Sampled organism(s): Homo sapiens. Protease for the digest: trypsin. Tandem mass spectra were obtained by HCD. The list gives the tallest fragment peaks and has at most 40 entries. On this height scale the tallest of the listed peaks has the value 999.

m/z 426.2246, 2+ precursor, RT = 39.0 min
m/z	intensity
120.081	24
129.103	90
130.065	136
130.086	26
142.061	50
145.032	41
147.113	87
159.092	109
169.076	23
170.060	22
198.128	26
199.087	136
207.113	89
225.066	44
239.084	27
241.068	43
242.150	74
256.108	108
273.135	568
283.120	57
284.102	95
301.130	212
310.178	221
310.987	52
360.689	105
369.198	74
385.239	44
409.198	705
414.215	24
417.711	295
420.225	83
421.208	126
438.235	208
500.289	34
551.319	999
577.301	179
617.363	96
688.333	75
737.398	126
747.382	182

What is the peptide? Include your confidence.
NWIQYK
Estimated probability: 99%

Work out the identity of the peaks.
129.103 [y1-H2O]; 130.086 [y1-NH3]; 147.113 [y1]; 159.092 [imm(W)]; 242.150 [int IQ]; 273.135 [a2]; 283.120 [b2-H2O]; 284.102 [b2-NH3]; 301.130 [b2]; 310.178 [y2]; 360.689 [y5-NH3^2+]; 414.215 [b3]; 417.711 [precursor-NH3^2+]; 420.225 [y3-H2O]; 421.208 [y3-NH3]; 438.235 [y3]; 551.319 [y4]; 737.398 [y5]

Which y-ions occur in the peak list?
y1, y2, y3, y4 and y5.